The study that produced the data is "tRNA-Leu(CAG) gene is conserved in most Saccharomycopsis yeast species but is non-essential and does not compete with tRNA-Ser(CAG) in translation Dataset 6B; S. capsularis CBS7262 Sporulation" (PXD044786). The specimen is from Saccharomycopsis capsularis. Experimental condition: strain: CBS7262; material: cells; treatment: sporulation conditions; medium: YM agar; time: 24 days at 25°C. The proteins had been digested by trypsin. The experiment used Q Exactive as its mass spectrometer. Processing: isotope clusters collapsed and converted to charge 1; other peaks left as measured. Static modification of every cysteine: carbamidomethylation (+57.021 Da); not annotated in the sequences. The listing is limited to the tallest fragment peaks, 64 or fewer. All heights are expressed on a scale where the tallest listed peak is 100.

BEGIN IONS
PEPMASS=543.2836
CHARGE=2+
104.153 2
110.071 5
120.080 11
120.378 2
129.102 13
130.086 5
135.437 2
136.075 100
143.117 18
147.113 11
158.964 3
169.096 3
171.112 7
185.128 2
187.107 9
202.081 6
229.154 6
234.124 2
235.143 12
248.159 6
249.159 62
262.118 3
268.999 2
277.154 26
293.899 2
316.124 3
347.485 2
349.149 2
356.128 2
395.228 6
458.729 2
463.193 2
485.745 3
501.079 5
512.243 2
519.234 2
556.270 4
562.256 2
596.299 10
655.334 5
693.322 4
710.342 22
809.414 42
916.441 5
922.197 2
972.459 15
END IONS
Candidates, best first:
1) LYVNSNFTK, probability 99%
Modified residues: none
Precursor mass error: -2.5 ppm
Backbone bonds with an ion: 7 of 8
Source protein: Alpha-1,3/1,6-mannosyltransferase ALG2 (DASC09_033920, A0AAV5QNF8)
Protein positions: 183-191
Measured neutral mass: 1084.553 Da
Order not fixed by the main ion series: S5-N6
Ion assignments:
ion	m/z
Imm-F	120.080
y1-H2O	129.102
y1-NH3	130.086
Imm-Y	136.075
y1	147.113
int(NS)	202.081
int(NF-CO)	234.124
y2	248.159
a2	249.159
int(NF)	262.118
b2	277.154
int(NSN)	316.124
int(SNF)	349.149
y3	395.228
int(NSNF)	463.193
y5	596.299
y6-NH3	693.322
y6	710.342
y7	809.414
y8	972.459